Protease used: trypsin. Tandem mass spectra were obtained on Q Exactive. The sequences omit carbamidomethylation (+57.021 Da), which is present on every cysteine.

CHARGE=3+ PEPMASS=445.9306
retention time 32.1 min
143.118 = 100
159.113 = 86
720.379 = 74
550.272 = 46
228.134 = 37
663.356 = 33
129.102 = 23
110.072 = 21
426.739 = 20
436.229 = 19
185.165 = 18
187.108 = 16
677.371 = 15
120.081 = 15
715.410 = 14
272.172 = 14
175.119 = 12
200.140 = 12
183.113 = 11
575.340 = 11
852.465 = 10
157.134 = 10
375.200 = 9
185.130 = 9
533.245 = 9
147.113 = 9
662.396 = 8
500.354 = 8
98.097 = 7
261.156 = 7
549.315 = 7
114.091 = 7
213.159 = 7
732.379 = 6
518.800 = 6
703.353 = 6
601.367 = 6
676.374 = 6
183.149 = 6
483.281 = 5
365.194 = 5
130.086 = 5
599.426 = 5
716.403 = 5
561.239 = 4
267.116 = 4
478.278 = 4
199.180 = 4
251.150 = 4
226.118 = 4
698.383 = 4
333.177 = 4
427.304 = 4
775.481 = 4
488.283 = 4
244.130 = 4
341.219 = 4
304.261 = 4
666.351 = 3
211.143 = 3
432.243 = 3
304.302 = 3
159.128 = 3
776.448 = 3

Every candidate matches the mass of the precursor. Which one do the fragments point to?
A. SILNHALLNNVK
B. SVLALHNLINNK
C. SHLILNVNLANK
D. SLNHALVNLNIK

Choice B (SVLALHNLINNK). In terms of matched b and y ions, the counts are 1 for A, 12 for B, 2 for C and 2 for D.

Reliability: 99%
Fragment ions: 159.113 a2+, 129.102 y1-H2O+, 110.072 H immonium, 426.739 y7++, 436.229 int. ALHN, 187.108 b2+, 715.410 y6+, 575.340 y10++, 852.465 y7+, 375.200 y3+, 147.113 y1+, 261.156 y2+, 518.800 y9++, 601.367 y5+, 483.281 y8++, 365.194 int. LHN, 130.086 y1-NH3+, 478.278 int. LHNL, 698.383 y6-NH3+, 488.283 y4+, 244.130 y2-NH3+, 341.219 int. NLI